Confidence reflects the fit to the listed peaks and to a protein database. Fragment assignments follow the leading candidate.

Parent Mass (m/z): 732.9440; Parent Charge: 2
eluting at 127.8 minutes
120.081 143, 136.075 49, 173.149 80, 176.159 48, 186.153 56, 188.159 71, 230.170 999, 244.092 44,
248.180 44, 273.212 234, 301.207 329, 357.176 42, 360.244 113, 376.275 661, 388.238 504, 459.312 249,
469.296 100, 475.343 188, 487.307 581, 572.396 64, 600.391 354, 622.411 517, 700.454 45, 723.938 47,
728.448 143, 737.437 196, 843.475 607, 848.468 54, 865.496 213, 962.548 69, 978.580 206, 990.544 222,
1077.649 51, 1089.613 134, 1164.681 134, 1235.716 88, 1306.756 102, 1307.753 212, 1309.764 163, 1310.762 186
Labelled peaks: 376.275: y1 +K(tmt) | 475.343: y2 +V | 622.411: y3 +F | 737.437: y4 +D | 865.496: y5 +Q | 978.580: y6 +I | 1077.649: y7 +V | 1164.681: y8 +S | 301.207: b1 +(tmt)-A | 388.238: b2 +S | 487.307: b3 +V | 600.391: b4 +I | 728.448: b5 +Q | 843.475: b6 +D | 990.544: b7 +F | 1089.613: b8 +V | 848.468: y5-NH3 | 469.296: b3-H2O | 273.212: a1 | 360.244: a2 | 459.312: a3 | 572.396: a4 | 700.454: a5 | 962.548: a7 | 723.938: parent-H2O^2+ | 244.092: int QD | 357.176: int IQD | 120.081: immonium F | 230.170: cleaved tag
What it could be: {"(tmt)-ASVIQDFVK(tmt)": "99%"}
PTMs: a TMT 6/10/11-plex tag on the N-terminus and a TMT 6/10/11-plex tag on K9 | Chemical formula: C62[13C]8H115N13[15N]2O18 | Theoretical neutral mass: 1463.8754 Da | Protein's organism: Mus musculus | Measured neutral mass: 1463.873 Da | Residues the ladder does not order: none

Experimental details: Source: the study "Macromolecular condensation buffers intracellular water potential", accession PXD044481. The sample was sourced from Mus musculus. Sample details: material: primary lung fibroblasts; tmt channels: control, hypoosmotic, hyperosmotic, low temperature, high temperature (duplicates) mixed in one run. The peptides come from proteins digested with trypsin. Instrument: Q Exactive, HCD.